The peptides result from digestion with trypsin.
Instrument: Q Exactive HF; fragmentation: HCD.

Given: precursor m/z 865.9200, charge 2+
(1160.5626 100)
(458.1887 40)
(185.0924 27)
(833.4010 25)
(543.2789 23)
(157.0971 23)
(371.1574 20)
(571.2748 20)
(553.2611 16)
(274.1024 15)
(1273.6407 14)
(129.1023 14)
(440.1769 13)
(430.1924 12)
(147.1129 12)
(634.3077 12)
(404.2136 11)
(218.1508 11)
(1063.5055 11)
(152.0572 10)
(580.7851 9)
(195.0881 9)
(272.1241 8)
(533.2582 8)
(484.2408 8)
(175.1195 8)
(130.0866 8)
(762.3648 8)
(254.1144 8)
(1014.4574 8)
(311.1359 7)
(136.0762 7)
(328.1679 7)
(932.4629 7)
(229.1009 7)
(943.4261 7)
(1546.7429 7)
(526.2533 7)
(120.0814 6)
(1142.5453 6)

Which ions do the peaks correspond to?
- 1160.56: y11
- 458.19: b5
- 185.09: b2
- 833.40: y8
- 543.28: a6
- 157.10: a2
- 371.16: int PSGE
- 571.27: b6
- 553.26: b6-H2O
- 274.10: int SGE
- 1273.64: y12
- 129.10: y1-H2O
- 440.18: b5-H2O
- 430.19: a5
- 147.11: y1
- 634.31: y6
- 404.21: y4
- 218.15: y2
- 1063.51: y10
- 580.79: y11(2+)
- 272.12: b3
- 533.26: y5
- 484.24: int PSGEL
- 130.09: y1-NH3
- 762.36: y7
- 254.11: b3-H2O
- 311.14: b4-H2O
- 328.17: int PMV
- 932.46: y9
- 229.10: int PM
- 1546.74: y15
- 1142.55: y11-H2O

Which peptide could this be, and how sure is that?
- SPSGELPMVAQTEGEAK | 99%

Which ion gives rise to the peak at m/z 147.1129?
m/z 147.1129 is identified as y1, representing the last residue (K), charge 1+.